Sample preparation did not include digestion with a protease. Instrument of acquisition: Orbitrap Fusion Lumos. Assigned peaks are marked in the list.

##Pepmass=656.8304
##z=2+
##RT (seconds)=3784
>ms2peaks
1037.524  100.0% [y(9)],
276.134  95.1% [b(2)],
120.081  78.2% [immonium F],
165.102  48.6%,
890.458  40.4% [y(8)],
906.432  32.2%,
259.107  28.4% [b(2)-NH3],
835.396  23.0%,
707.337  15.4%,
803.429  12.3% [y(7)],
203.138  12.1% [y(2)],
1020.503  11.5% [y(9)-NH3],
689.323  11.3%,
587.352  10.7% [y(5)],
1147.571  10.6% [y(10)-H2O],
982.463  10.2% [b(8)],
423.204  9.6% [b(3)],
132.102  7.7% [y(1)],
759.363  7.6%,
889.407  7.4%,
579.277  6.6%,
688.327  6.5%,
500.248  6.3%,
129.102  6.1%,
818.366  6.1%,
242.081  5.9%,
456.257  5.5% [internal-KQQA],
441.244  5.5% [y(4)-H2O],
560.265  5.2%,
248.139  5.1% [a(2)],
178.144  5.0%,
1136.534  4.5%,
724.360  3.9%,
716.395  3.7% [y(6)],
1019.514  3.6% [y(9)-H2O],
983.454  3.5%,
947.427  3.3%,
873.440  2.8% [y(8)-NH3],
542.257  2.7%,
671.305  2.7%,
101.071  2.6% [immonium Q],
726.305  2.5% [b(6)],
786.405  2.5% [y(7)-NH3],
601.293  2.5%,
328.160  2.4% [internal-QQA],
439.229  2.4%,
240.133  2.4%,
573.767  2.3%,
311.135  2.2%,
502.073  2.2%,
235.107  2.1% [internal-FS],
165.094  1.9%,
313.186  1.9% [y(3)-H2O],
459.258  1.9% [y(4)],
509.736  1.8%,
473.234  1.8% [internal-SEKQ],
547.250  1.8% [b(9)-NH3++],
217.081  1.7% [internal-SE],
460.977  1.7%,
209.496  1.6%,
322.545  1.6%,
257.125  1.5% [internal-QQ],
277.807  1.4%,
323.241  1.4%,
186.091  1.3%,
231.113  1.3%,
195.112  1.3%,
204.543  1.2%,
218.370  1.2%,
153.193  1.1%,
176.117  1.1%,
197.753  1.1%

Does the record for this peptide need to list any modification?
No.

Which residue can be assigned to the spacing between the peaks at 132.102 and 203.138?
The spacing comes out at 71.036. That corresponds to alanine (A), residue mass 71.037.

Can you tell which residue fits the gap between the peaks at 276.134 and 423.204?
Subtraction gives 147.070, which matches the residue mass of phenylalanine (F) (147.068).

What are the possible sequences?
#1 FQFSSEKQQAL | confident, 99%

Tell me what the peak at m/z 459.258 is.
m/z 459.258 is identified as y(4), representing the last 4 residues (QQAL), charge 1+.